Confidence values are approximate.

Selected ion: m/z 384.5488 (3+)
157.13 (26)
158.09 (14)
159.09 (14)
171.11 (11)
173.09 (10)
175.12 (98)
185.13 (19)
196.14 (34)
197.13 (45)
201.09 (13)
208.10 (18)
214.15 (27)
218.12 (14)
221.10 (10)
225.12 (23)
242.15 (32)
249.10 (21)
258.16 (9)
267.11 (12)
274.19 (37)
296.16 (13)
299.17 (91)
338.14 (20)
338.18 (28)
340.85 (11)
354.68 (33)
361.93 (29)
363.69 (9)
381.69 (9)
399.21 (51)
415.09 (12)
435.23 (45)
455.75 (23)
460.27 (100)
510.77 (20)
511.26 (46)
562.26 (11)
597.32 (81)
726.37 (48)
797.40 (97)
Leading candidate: LQIAEHWVR
Probability correct: 0.99
Modifications: none
Elemental formula: C53H82N16O13
Theoretical neutral mass: 1150.6247 Da
Error: -0.1 ppm
Share of listed intensity explained: 76%
Taxon: Ruegeria pomeroyi
Precursor neutral mass: 1150.625 Da
Explained peaks:
int. IA-CO	157.13
y1-NH3+	158.09
imm(W)	159.09
int. AE-CO	173.09
y1+	175.12
int. IA	185.13
int. AE	201.09
a2+	214.15
b2-NH3+	225.12
b2+	242.15
int. EH-H2O	249.10
int. EH	267.11
y2+	274.19
y4++	299.17
int. AEH	338.14
y5-H2O++	354.68
y5++	363.69
y6++	399.21
y7++	455.75
y3+	460.27
y8-H2O++	510.77
y8-NH3++	511.26
y4+	597.32
y5+	726.37
y6+	797.40

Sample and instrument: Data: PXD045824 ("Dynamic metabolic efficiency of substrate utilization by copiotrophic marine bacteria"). The study covers Alteromonas macleodii and Ruegeria pomeroyi DSS-3. Experimental condition: strain: DSS-3; material: cells; medium: acetate. Proteins were proteolysed with trypsin. Instrument used: Orbitrap Fusion.